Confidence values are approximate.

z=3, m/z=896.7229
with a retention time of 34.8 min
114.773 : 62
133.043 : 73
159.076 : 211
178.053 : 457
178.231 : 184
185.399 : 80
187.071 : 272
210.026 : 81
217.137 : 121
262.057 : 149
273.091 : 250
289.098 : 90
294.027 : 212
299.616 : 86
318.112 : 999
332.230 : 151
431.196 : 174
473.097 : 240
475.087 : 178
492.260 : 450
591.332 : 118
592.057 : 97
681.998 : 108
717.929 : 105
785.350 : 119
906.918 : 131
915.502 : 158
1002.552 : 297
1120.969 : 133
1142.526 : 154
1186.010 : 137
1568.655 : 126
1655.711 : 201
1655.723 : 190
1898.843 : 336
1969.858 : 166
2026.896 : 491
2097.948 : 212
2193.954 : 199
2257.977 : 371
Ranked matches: {"DAMIC[Carbamidomethyl]AGASGVSSC[Carbamidomethyl]M[Oxidation]GDSGGPLVC[Carbamidomethyl]K[Carbamidomethyl]K": "moderate", "DAMIC[Carbamidomethyl]AGASGVSSC[Carbamidomethyl]M[Oxidation]GDSGGPLVC[Carbamidomethyl]KK[Carbamidomethyl]": "very low"}
Measured neutral mass: 2687.147 Da
Peak labels (best match): 133.043: immonium C(cam), 159.076: a2, 187.071: b2, 289.098: internal-C[Carbamidomethyl]AG, 318.112: b3, 332.230: y2, 431.196: b4, 492.260: y3, 591.332: y4, 915.502: y8, 1002.552: y9, 1120.969: y22-NH3++, 1186.010: y23++, 1655.723: y15, 1898.843: y18, 1969.858: y19, 2026.896: y20, 2097.948: y21, 2257.977: y22

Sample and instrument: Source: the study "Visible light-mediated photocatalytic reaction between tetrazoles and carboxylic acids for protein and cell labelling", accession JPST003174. The enzyme used for digestion was trypsin. Fragmented by HCD.